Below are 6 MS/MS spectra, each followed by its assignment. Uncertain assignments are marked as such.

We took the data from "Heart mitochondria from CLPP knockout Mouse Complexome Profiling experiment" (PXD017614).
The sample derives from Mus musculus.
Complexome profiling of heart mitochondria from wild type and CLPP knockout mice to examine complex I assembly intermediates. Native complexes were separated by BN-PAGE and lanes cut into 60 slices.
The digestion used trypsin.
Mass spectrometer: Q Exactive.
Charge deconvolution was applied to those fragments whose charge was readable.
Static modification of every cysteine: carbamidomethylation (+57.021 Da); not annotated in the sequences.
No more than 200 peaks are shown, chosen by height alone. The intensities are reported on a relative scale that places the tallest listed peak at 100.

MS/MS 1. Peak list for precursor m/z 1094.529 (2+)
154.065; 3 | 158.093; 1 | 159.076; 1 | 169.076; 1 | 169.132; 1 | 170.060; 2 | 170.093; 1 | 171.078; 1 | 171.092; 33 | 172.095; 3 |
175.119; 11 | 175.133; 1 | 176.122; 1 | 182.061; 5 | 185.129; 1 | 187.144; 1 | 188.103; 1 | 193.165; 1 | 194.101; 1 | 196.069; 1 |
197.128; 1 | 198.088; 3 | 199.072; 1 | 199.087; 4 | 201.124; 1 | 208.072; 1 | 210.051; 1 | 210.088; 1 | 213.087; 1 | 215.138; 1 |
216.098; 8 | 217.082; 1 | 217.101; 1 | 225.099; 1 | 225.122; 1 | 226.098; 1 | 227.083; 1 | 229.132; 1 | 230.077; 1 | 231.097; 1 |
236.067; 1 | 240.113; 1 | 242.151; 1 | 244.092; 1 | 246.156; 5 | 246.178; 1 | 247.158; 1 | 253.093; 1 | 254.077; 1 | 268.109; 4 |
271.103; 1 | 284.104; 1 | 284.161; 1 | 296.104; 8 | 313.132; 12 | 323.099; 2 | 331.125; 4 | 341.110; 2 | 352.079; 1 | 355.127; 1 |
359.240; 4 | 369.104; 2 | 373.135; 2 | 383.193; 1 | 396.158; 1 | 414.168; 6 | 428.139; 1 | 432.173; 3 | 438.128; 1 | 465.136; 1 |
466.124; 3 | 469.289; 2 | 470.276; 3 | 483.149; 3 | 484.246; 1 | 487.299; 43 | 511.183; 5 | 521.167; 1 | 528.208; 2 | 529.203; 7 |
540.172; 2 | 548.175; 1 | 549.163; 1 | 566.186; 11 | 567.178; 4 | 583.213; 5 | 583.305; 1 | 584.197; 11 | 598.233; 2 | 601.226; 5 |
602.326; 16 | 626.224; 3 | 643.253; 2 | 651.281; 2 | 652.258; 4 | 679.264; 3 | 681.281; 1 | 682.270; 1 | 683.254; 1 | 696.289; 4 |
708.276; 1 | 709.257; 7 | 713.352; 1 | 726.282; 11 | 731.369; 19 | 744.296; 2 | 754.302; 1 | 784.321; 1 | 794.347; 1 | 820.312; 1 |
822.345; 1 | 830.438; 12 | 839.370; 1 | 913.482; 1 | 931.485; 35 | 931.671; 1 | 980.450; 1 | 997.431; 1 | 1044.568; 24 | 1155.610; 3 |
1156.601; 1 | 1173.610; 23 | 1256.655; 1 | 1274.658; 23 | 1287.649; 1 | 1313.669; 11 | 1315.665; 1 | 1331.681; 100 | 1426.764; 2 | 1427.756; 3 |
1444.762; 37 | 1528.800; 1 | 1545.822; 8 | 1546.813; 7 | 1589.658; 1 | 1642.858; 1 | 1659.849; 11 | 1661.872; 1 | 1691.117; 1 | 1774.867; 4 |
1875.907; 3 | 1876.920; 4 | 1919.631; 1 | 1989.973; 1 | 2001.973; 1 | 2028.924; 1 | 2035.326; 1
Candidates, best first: {"SHGMTGAQTRFTFELPNHR isolated at M+1": "40%", "AQYHNLVM[+15.9949]ENREAEQALR": "15%", "other": "45%"}
The fragments do not clearly separate these candidates.
Annotation for the first candidate: 158.093 is y1-NH3; 175.119 is y1; 176.122 is y1 iso1; 225.099 is b2; 1545.822 is y12; 1546.813 is y12 iso1; 1774.867 is y15; 1875.907 is b17; 1876.920 is b17 iso1

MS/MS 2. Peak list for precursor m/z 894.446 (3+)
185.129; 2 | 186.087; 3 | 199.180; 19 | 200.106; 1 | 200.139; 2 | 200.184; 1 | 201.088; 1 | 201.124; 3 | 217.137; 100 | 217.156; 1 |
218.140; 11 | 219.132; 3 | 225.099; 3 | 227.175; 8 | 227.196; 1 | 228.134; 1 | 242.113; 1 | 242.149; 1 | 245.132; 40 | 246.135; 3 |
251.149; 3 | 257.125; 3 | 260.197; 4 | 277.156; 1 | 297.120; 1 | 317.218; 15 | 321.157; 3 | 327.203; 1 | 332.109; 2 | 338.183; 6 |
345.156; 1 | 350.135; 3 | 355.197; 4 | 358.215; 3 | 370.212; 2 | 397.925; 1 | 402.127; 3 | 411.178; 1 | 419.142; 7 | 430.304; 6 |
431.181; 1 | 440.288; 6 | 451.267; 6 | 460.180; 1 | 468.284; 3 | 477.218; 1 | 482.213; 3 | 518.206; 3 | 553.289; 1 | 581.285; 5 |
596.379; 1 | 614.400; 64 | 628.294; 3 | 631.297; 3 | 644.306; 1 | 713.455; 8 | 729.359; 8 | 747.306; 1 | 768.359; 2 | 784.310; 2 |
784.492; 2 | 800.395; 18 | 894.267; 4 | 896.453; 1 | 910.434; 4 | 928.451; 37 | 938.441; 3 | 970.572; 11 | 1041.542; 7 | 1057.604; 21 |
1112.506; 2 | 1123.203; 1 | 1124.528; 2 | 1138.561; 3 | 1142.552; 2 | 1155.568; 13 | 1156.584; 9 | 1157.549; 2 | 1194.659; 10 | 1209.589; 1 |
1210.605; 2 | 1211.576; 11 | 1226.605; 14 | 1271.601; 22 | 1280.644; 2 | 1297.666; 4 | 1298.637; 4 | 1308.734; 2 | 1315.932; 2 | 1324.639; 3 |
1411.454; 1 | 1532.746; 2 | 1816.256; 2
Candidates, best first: {"LLNN[+0.9840]GDKWEAEIAANIQADYLYR": "80%", "LLN[+0.9840]NGDKWEAEIAANIQADYLYR": "20%"}
Localization is not certain.
From protein: NADH dehydrogenase [ubiquinone] iron-sulfur protein 8, mitochondrial (Ndufs8, Q8K3J1) | Position in protein: 190-212
Annotation for the first candidate: 199.180 is a2; 200.184 is a2 iso1; 227.175 is b2; 257.125 is internal AAN; 321.157 is y2-NH3; 338.183 is y2; 350.135 is internal ADY; 370.212 is internal IAAN; 402.127 is internal NN[+0.9840]GD; 451.267 is y3; 628.294 is b6; 729.359 is y5; 800.395 is y6; 910.434 is y7-H2O; 928.451 is y7; 1041.542 is y8; 1124.528 is b10-H2O; 1138.561 is y9-NH3; 1142.552 is b10; 1155.568 is y9; 1209.589 is y10-NH3; 1226.605 is y10; 1271.601 is b11; 1280.644 is y11-NH3; 1297.666 is y11

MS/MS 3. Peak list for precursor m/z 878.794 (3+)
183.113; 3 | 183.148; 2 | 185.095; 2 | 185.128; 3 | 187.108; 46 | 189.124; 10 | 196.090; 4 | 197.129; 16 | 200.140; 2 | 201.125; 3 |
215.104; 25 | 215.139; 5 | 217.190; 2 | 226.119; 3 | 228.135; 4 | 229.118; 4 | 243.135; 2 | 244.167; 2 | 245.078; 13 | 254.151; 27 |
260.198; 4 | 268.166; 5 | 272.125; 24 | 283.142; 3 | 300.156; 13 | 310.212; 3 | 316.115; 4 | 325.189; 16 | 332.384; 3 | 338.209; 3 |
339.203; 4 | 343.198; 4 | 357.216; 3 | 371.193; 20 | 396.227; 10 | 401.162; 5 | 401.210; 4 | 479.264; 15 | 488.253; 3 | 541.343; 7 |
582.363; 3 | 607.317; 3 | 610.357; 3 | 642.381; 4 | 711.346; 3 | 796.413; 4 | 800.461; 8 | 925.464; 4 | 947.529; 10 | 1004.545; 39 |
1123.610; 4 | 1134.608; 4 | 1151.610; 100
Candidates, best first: {"KLDALTTGFGFPVGAATLADEVGVDVA": "90%"}
From protein: Trifunctional enzyme subunit alpha, mitochondrial (Hadha, Q8BMS1) | Position in protein: 570-596
Annotation: 189.124 is y2; 228.135 is internal VGA; 254.151 is internal PVG; 272.125 is internal GVD; 300.156 is internal LDA; 316.115 is internal ADE; 325.189 is internal PVGA; 339.203 is b3-H2O; 357.216 is b3; 371.193 is internal VGVD; 396.227 is internal PVGAA; 541.343 is b5; 642.381 is b6; 800.461 is b8; 947.529 is b9; 1004.545 is b10; 1134.608 is b11-NH3; 1151.610 is b11

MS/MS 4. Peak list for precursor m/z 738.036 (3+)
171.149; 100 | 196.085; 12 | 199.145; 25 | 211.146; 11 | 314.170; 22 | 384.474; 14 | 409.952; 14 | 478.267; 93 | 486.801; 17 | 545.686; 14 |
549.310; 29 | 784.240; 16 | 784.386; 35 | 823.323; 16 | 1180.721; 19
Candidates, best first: unidentified

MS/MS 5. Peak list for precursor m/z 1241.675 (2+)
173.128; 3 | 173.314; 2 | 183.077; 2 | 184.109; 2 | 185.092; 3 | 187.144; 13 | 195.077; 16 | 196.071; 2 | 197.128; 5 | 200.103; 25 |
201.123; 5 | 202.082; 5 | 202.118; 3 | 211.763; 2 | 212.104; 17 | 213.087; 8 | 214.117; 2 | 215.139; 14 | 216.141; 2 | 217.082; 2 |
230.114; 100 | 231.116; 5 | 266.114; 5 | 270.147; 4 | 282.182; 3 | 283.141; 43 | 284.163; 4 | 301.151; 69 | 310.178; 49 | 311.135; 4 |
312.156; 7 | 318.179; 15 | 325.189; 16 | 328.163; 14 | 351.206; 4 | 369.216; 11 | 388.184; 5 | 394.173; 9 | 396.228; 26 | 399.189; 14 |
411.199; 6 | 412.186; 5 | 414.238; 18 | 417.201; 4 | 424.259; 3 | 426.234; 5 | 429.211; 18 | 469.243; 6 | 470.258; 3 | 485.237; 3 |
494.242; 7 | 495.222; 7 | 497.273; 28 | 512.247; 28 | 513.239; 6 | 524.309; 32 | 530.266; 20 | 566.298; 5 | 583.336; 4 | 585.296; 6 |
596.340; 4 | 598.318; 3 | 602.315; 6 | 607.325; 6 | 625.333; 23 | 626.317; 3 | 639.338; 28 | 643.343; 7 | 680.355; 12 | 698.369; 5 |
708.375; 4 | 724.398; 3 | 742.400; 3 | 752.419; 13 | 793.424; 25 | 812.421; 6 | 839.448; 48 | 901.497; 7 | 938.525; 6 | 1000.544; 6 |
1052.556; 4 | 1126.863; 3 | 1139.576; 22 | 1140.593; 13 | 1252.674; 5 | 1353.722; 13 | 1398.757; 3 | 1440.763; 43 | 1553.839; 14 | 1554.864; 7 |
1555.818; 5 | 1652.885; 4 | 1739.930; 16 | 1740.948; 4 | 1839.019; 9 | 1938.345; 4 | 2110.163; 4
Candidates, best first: {"TQAQTIVSVLSTLSNVSLDTIYK isolated at M+1": "99%"}
From protein: Coiled-coil domain-containing protein 90B, mitochondrial (Ccdc90b, Q8C3X2) | Position in protein: 78-100
Annotation: 173.128 is internal LS-CO; 187.144 is internal TI-CO; 197.128 is internal TI-H2O; 200.103 is internal QA; 201.123 is internal LS; 202.082 is internal SN; 202.118 is a2; 212.104 is b2-H2O; 213.087 is b2-NH3; 214.117 is internal NV; 215.139 is internal TI; 216.141 is internal TI iso1; 217.082 is internal DT; 230.114 is b2; 231.116 is b2 iso1; 283.141 is b3-H2O; 301.151 is b3; 310.178 is y2; 328.163 is internal QAQ; 388.184 is internal SNVS; 411.199 is b4-H2O; 412.186 is b4-NH3; 414.238 is internal AQTI; 417.201 is internal SLDT; 429.211 is b4; 512.247 is b5-H2O; 513.239 is b5-NH3; 524.309 is y4; 530.266 is b5; 625.333 is b6-H2O; 626.317 is b6-NH3; 639.338 is y5; 643.343 is b6; 724.398 is b7-H2O; 742.400 is b7; 752.419 is y6; 812.421 is b8-NH3; 839.448 is y7; 938.525 is y8; 1052.556 is y9; 1139.576 is y10; 1252.674 is y11; 1353.722 is y12; 1440.763 is y13; 1553.839 is y14; 1652.885 is y15; 1739.930 is y16; 1740.948 is y16 iso1; 1839.019 is y17

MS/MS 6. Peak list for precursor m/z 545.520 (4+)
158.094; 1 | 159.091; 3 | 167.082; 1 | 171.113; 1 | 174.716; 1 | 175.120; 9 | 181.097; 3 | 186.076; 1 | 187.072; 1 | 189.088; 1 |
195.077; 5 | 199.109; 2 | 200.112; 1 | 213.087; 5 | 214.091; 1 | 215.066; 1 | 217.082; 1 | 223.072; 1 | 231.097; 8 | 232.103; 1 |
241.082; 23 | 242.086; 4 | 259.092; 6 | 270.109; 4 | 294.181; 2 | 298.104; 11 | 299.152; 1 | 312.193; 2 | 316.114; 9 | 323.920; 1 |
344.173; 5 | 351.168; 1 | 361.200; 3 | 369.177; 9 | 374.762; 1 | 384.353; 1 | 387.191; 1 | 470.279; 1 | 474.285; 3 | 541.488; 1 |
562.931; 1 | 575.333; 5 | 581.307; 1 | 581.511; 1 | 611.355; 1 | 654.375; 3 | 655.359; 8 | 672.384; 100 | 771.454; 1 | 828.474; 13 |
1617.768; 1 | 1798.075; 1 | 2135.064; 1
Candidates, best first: {"CLTVEEEVPMFGLEAIWR": "60%", "other": "40%"}
Annotation: 158.094 is y1-NH3; 159.091 is immonium W; 175.120 is y1; 344.173 is y2-NH3; 361.200 is y2; 474.285 is y3